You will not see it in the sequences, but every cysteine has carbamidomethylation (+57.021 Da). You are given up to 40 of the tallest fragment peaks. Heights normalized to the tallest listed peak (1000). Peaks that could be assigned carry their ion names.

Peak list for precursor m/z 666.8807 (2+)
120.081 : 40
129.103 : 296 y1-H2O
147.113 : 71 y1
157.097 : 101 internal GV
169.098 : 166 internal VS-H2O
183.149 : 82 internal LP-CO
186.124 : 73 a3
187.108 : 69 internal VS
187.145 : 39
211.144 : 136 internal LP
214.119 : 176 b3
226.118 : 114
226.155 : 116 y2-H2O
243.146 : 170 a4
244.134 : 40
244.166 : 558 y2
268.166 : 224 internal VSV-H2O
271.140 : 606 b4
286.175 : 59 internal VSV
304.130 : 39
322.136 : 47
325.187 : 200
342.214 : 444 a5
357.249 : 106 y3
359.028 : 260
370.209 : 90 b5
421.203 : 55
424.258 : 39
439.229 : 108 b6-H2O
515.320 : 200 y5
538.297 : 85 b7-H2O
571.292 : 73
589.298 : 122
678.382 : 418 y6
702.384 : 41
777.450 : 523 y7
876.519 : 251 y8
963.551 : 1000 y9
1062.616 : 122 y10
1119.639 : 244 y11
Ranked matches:
1. GGVGVSVVYGTLPK: high
Elemental formula: C61H101N15O18
Precursor mass error: +1.5 ppm
Share of listed intensity explained: 85%
From protein: coproporphyrinogen oxidase (BJF96_g1242, A0A2J8FTW5)
Location: 162-175
Observed mass: 1331.747 Da
Stretches of unproven order: G1-V3, G10-T11

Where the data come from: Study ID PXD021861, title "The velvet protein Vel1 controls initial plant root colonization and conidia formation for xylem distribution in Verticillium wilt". The sample was taken from Verticillium dahliae JR2. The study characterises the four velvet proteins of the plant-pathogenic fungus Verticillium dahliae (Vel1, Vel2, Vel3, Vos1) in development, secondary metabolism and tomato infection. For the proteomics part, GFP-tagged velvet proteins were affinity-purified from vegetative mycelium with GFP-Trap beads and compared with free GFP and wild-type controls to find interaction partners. Sample conditions: strain: JR2; material: mycelium; medium: potato dextrose medium; time: 72 h growth; extract: GFP-Trap affinity pull-down. Enzyme used for proteolysis: trypsin. Mass spectrometer used: Q Exactive HF. Fragment peaks have been charge-reduced to 1+ wherever their charge could be determined.